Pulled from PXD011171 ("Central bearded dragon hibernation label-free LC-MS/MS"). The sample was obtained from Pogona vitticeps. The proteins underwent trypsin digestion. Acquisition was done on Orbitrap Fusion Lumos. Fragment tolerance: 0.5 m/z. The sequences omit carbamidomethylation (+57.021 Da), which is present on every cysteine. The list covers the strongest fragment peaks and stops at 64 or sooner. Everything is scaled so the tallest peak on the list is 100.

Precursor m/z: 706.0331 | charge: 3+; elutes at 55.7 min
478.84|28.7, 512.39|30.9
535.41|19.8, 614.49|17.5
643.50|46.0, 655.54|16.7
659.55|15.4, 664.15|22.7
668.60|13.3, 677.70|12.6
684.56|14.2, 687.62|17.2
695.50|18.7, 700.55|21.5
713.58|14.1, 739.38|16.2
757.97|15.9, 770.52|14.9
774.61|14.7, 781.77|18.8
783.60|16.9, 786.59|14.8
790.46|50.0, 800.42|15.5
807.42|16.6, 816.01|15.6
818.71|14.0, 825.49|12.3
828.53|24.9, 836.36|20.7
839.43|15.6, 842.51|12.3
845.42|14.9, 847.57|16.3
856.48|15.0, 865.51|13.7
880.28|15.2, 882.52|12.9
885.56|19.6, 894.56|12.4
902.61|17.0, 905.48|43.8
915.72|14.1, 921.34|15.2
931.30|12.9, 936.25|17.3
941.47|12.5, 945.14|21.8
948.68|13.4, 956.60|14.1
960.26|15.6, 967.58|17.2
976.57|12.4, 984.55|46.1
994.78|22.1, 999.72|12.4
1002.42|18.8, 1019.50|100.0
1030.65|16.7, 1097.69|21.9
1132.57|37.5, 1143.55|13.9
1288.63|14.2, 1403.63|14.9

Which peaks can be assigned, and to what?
{"512.39": "y4", "643.50": "y5 +M", "790.46": "y6 +F", "905.48": "y7 +D", "1019.50": "y8 +N", "1132.57": "y9 +I", "1288.63": "y11 +GV", "816.01": "y14^2+ +KVD", "945.14": "y16^2+ +EE", "994.78": "y17^2+ +V", "614.49": "b5", "713.58": "b6 +V", "828.53": "b7 +D", "885.56": "b8 +G", "984.55": "b9 +V", "1097.69": "b10 +I", "664.15": "b12^2+ +ND", "695.50": "b6-H2O"}

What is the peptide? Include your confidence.
KVEEKVDGVINDFMTVHR 0.99

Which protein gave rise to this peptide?
Phospholipase A2 inhibitor alpha-like protein (LOC110083680, A0A6J0UB20), residues 37 to 54.

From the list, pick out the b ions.
b5, b6, b7, b8, b9, b10 and b12.

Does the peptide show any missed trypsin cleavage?
2 in total, after K1 and K5.